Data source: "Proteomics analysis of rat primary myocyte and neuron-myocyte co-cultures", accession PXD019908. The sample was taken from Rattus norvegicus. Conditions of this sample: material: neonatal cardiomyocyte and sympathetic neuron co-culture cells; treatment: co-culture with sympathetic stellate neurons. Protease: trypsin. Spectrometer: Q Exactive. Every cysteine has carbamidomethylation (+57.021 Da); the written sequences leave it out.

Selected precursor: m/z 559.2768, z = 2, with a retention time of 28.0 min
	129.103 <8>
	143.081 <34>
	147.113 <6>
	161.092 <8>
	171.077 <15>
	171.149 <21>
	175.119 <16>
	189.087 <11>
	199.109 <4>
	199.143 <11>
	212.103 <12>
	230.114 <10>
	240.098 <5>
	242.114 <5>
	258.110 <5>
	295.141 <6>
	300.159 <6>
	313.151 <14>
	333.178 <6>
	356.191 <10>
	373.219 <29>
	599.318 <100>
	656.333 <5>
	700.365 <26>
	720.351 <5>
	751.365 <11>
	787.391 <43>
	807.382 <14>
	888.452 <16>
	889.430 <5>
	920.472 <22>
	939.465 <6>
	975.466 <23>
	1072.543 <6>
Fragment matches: 175.119 [y1]; 373.219 [y3]; 599.318 [y5]; 300.159 [y5++]; 700.365 [y6]; 787.391 [y7]; 888.452 [y8]; 975.466 [y9]; 143.081 [b2]; 230.114 [b3]; 356.191 [y3-NH3]; 212.103 [b3-H2O]; 313.151 [b4-H2O]; 161.092 [internal ST-CO]; 171.077 [internal ST-H2O]; 189.087 [internal ST]; 199.109 [internal TP]
Best candidate: AASTSTPEPTR - 0.99
Modifications: none | Precursor mass error: -1.8 ppm | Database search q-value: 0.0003 | Order not shown by the fragments: P7-E8, P9-T10